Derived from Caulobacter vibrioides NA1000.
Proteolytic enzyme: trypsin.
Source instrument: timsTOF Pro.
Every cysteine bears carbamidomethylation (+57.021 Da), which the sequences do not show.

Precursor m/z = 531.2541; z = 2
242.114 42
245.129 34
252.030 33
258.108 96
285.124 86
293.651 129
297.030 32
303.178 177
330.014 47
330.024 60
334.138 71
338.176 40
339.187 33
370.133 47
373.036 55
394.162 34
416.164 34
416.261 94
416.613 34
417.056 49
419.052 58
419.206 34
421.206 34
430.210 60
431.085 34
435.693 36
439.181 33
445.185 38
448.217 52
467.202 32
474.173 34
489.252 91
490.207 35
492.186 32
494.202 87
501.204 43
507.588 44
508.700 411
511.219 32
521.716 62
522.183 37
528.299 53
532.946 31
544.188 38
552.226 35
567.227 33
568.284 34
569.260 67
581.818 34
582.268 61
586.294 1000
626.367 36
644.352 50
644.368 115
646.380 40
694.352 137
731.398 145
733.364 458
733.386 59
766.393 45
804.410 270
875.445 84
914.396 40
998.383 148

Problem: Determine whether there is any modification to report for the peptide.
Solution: No, none.

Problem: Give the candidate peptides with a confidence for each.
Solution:
- GEAAFPADQR (0.99)

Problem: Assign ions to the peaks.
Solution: 245.129 int. FP | 258.108 b3 | 293.651 y5(2+) | 303.178 y2 | 568.284 y5-18 | 586.294 y5 | 733.364 y6 | 875.445 y8

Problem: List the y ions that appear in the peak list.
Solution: y2, y5, y6 and y8.

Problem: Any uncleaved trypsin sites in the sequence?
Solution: It has none.